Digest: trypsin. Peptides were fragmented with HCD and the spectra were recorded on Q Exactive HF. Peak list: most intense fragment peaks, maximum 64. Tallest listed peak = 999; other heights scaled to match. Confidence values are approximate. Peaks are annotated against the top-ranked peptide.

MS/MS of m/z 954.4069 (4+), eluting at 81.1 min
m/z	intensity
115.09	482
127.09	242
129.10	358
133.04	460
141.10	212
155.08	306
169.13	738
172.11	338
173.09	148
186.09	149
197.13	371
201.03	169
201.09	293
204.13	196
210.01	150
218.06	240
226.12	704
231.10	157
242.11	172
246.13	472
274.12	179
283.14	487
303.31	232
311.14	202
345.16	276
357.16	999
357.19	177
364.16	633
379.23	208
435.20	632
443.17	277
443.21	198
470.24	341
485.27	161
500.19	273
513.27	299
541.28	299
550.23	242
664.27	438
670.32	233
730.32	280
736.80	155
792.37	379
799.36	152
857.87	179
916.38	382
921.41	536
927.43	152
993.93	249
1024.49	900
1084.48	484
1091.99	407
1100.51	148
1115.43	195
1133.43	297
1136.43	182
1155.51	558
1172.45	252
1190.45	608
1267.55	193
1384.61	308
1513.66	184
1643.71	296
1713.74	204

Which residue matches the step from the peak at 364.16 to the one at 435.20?
Difference 71.04, in line with alanine (A) (residue mass 71.04).

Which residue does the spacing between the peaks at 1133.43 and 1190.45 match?
The spacing comes out at 57.02. That corresponds to glycine (G), residue mass 57.02.

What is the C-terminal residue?
The residue is lysine (K).

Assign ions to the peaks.
int(PG-CO) (127.09) | y1-H2O (129.10) | imm. C(cam) (133.04) | a2 (141.10) | int(PG) (155.08) | int(PV-CO) (169.13) | int(AE-CO) (173.09) | int(QG) (186.09) | int(PV) (197.13) | int(AE) (201.09) | y2 (204.13) | int(GC(cam)) (218.06) | b3 (226.12) | int(ET) (231.10) | int(PGS) (242.11) | int(C(cam)L-CO) (246.13) | int(C(cam)L) (274.12) | int(GPQ) (283.14) | int(C(cam)LA) (345.16) | int(C(cam)PV) (357.16) | y3 (364.16) | y4 (435.20) | int(C(cam)GPQ) (443.17) | int(LAEE) (443.21) | int(PVC(cam)L) (470.24) | a6 (485.27) | b6 (513.27) | int(PVC(cam)LA) (541.28) | y5 (550.23) | y6 (664.27) | int(PVC(cam)LAE) (670.32) | b8 (730.32) | y7 (792.37) | b10 (916.38) | y8 (921.41) | y17++ (993.93) | y9 (1084.48) | y19++ (1091.99) | b12-H2O (1115.43) | b12 (1133.43) | y10 (1155.51) | b13-H2O (1172.45) | b13 (1190.45) | y12 (1384.61) | y13 (1513.66) | y15 (1713.74)

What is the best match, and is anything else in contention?
APGSSLGC(cam)GEGC(cam)GPQGC(cam)PVC(cam)LAEETQAYEKNDAC(cam)GK, probability 0.99

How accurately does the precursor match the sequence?
Calc. m/z 954.4022, error +4.9 ppm.

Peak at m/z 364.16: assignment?
The peak at m/z 364.16 belongs to y3, i.e. the last 3 residues (CGK), charge 1+.

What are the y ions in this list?
y2, y3, y4, y5, y6, y7, y8, y9, y10, y12, y13, y15, y17 and y19.